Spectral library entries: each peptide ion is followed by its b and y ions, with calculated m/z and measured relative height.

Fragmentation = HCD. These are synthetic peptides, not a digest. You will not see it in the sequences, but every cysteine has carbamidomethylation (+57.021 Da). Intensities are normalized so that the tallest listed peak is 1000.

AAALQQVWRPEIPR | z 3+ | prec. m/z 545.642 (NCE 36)
143.081 | 468 [b2]
175.119 | 107 [y1]
214.119 | 339 [b3]
272.172 | 106 [y2]
306.179 | 21 [y5++]
327.203 | 29 [b4]
384.230 | 91 [y6++]
385.256 | 200 [y3]
477.269 | 198 [y7++]
514.298 | 7 [y4]
526.804 | 211 [y8++]
583.320 | 24 [b6]
590.833 | 538 [y9++]
611.351 | 312 [y5]
654.862 | 1000 [y10++]
711.404 | 607 [y11++]
746.923 | 865 [y12++]
767.452 | 5 [y6]
782.441 | 152 [y13++]
953.532 | 15 [y7]
1180.659 | 5 [y9]

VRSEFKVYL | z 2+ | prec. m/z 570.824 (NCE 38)
132.102 | 44 [y1]
236.629 | 5 [b4++]
256.177 | 69 [b2]
295.165 | 414 [y2]
343.209 | 28 [b3]
374.211 | 45 [b6++]
423.745 | 432 [b7++]
472.251 | 458 [b4]
505.277 | 62 [b8++]
522.329 | 6 [y4]
619.320 | 549 [b5]
747.415 | 1000 [b6]
846.483 | 165 [b7]
1009.547 | 8 [b8]

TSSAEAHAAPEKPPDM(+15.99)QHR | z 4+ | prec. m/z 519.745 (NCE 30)
175.119 | 56 [y1]
189.087 | 231 [b2]
342.651 | 12 [b7++]
347.156 | 12 [b4]
378.170 | 15 [b8++]
400.179 | 16 [y6++]
417.536 | 38 [y10+++]
448.706 | 427 [y7++]
510.581 | 94 [y13+++]
512.753 | 38 [y8++]
534.260 | 63 [y14+++]
577.274 | 87 [y15+++]
577.275 | 87 [y9++]
587.272 | 42 [y4]
600.953 | 210 [y16+++]
625.801 | 242 [y10++]
629.964 | 1000 [y17+++]
658.974 | 483 [y18+++]
661.320 | 206 [y11++]
696.838 | 177 [y12++]
765.368 | 78 [y13++]
799.352 | 80 [y6]
800.886 | 29 [y14++]
865.407 | 21 [y15++]
896.404 | 135 [y7]

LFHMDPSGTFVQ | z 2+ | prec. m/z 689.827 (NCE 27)
147.076 | 1000 [y1]
246.145 | 392 [y2]
261.160 | 412 [b2]
393.213 | 46 [y3]
398.219 | 51 [b3]
493.724 | 127 [b9++]
529.259 | 62 [b4]
551.282 | 48 [y5]
567.258 | 205 [b10++]
616.792 | 59 [b11++]
644.286 | 288 [b5]
735.367 | 47 [y7]
885.392 | 67 [b8]
986.440 | 327 [b9]
1133.508 | 718 [b10]
1232.577 | 626 [b11]